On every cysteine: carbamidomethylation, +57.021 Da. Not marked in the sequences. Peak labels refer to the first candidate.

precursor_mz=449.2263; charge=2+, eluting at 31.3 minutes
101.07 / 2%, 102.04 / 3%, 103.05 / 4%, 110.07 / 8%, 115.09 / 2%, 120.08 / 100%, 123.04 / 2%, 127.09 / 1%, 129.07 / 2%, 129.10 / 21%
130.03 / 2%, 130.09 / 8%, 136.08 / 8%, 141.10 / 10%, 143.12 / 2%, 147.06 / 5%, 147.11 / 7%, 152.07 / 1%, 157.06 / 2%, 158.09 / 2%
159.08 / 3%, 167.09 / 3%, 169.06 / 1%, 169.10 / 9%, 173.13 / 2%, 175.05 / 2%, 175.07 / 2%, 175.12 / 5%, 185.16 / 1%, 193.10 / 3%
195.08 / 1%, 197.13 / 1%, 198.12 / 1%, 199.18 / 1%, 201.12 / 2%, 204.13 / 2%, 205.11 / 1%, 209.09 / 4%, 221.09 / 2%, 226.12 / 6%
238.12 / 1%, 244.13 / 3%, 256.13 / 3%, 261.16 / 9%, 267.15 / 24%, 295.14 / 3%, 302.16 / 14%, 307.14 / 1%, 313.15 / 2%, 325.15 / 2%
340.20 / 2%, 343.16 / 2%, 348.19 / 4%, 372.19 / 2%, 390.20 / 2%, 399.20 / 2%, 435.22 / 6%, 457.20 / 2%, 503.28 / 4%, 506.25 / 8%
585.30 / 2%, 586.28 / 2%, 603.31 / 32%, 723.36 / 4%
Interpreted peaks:
mz,ion
147.11,y(1)+
261.16,y(2)+
348.19,y(3)+
435.22,y(4)+
506.25,y(5)+
603.31,y(6)+
302.16,y(6)++
295.14,b(2)+
129.10,y(1)-H2O+
130.09,y(1)-NH3+
244.13,y(2)-NH3+
585.30,y(6)-H2O+
586.28,y(6)-NH3+
267.15,a(2)+
141.10,int PA-CO
157.06,int SS-H2O
159.08,int AS
169.10,int PA
175.07,int SS
238.12,int PAS-H2O
256.13,int PAS
343.16,int PASS
457.20,int PASSN
120.08,imm. F
Best match: FFPASSNK (almost certain, 99%)
Modified residues: none; Chemical formula: C42H60N10O12; Calculated monoisotopic mass: 896.4392 Da; Mass error: -1.3 ppm; Bonds covered: 6 of 7; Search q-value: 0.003; Protein: Protein disulfide-isomerase (pdi, A0A1S0S010); Position in protein: 447-454; Precursor neutral mass: 896.438 Da; Order not shown by the fragments: none

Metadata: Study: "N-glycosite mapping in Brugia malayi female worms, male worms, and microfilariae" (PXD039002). In terms of species, the sample is from Brugia malayi. enzyme=trypsin. Spectra were acquired by HCD fragmentation; the instrument was Q Exactive.